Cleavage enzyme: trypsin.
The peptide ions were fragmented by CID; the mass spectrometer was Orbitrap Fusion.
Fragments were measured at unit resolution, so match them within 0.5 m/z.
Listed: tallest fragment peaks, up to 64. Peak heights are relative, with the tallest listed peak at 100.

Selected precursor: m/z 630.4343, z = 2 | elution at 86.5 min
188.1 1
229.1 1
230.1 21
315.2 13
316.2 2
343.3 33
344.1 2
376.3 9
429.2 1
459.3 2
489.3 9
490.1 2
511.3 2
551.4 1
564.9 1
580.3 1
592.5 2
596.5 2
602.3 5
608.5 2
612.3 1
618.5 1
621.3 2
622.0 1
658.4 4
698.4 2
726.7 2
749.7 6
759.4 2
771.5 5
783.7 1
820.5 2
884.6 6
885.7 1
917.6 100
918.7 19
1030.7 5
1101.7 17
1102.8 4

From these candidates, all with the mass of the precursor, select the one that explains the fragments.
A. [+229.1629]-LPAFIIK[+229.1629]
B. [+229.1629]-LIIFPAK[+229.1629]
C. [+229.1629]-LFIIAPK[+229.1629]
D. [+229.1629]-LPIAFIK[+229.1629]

A; [+229.1629]-LPAFIIK[+229.1629].

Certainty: 99%
Annotated peaks:
- y6, 917.6
- b1, 343.3
- y6 isotope, 918.7
- a1, 315.2
- y1, 376.3
- y2, 489.3
- y4, 749.7
- b6, 884.6
- y3, 602.3
- b5, 771.5
- b4, 658.4
- b3, 511.3
- parent-H2O++, 621.3
- y5, 820.5
- y2 isotope, 490.1
- b6 isotope, 885.7